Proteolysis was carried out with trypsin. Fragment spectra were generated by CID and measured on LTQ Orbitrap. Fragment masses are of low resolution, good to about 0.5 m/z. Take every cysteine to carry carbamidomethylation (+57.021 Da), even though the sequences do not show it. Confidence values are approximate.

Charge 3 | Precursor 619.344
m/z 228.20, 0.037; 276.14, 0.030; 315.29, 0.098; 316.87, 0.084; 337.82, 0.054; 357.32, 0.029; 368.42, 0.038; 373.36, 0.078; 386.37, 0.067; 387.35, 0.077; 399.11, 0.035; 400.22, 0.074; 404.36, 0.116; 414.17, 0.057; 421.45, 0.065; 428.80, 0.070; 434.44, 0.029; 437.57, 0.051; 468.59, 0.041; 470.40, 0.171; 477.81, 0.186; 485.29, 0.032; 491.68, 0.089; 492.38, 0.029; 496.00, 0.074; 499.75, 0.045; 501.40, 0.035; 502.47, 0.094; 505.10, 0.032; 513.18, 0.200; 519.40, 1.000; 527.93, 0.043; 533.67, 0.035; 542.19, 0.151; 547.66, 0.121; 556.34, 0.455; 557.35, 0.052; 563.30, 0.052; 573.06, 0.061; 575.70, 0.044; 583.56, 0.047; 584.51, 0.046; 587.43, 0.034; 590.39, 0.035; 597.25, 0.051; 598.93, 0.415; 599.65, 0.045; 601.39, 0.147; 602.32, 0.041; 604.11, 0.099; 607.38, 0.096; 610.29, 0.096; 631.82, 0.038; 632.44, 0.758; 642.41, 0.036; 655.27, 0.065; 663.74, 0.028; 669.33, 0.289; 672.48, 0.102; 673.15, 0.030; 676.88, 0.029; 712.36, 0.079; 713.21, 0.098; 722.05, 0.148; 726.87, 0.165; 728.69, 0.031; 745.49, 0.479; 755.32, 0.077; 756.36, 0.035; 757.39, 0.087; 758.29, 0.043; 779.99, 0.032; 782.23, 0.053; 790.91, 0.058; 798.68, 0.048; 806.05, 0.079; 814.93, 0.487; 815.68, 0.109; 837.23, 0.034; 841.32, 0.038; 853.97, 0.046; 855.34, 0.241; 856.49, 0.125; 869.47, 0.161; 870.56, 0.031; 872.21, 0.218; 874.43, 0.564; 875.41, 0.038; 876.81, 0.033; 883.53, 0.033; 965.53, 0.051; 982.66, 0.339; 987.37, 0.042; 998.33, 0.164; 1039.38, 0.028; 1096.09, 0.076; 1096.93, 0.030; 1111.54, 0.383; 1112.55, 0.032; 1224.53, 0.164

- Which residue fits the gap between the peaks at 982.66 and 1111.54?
  The interval measures 128.88 and matches glutamate (E), residue mass 129.04.

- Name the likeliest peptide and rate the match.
  INDAVKDLIEIIDQEK
Chance of being right: 90%

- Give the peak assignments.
  228.20: b2; 276.14: y2; 315.29: a3; 316.87: y5^2; 404.36: y3; 414.17: b4; 491.68: b9^2; 513.18: b5; 519.40: y4; 556.34: b10^2; 604.11: b11-18^2; 632.44: y5; 669.33: b12^2; 672.48: y11^2; 722.05: y12^2; 726.87: b13^2; 745.49: y6; 757.39: y13^2; 814.93: y14^2; 855.34: b15^2; 869.47: b8; 870.56: b8 isotope; 872.21: y15^2; 874.43: y7; 875.41: y7 isotope; 982.66: b9; 1111.54: b10; 1112.55: b10 isotope; 1224.53: b11

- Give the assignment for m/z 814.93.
  m/z 814.93 = y14^2; the last 14 residues (DAVKDLIEIIDQEK), charge 2+.

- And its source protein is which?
  Dynamin N-terminal domain-containing protein (FXB42_06115, A0A5D0WQW2, Acetobacterium wieringae), residues 457 to 472.

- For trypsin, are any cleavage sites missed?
  1 missed: after K6.

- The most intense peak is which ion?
  Ion: y4. m/z: 519.40. Corresponds to the last 4 residues (DQEK), charge 1+.